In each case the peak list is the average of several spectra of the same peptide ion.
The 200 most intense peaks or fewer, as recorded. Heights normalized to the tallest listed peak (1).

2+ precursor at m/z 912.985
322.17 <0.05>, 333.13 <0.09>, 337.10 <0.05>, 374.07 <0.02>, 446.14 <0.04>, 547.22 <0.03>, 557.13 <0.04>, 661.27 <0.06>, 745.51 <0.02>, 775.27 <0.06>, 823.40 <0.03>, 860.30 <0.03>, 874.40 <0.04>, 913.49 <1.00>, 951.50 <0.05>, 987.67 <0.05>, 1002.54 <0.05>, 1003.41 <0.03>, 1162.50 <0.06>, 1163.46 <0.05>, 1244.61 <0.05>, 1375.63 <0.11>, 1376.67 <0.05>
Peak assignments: 333.13 y3 | 337.10 b3 | 446.14 y4 | 547.22 y5 | 661.27 y7 | 775.27 y8 | 823.40 b7 | 874.40 y9 | 951.50 b8 | 1002.54 y10 | 1003.41 y10 iso1 | 1244.61 y12 | 1375.63 y13 | 1376.67 y13 iso1
Peptide candidates:
1. KAHLMEIQVNGGTIADK (99%)
Modifications: none
Molecular formula: C78H133N23O25S
Explained intensity: 36%
Bonds covered: 10 of 16
Residues the ladder does not order: K1-H3, E6-I7, A15-K17

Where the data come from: Sample species: Zea mays. Fragment ions were generated by HCD. Expect fragment mass errors of up to 0.5 m/z.